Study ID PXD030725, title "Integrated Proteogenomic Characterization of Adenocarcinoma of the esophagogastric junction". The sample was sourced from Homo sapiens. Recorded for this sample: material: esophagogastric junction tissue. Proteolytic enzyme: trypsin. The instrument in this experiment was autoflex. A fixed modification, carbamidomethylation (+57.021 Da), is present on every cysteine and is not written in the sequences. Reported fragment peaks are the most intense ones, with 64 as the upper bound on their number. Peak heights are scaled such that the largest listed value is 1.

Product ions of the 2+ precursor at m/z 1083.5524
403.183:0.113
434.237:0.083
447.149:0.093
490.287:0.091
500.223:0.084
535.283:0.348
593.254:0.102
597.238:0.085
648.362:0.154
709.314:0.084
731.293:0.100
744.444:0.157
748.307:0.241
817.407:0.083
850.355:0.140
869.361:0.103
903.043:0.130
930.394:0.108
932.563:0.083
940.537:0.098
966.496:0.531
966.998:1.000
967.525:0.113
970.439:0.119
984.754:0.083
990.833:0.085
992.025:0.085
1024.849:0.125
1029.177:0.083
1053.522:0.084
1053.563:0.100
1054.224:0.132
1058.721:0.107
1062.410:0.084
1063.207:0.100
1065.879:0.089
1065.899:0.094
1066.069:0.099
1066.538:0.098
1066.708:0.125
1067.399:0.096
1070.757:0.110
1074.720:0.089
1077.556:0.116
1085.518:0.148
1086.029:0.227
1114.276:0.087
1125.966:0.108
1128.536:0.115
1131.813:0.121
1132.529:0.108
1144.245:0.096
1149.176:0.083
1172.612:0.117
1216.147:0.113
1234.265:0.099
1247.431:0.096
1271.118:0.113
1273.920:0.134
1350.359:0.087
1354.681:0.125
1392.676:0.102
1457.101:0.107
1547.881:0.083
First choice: SFPCQQTSLDAGILITWTK (confidence 75%)
Neutral mass: 2165.090 Da
Explained peaks: 966.998 y17²⁺ 13C | 966.496 y17²⁺ | 535.283 y4 | 748.307 b6 | 648.362 y5 | 731.293 b6-NH3 | 434.237 y3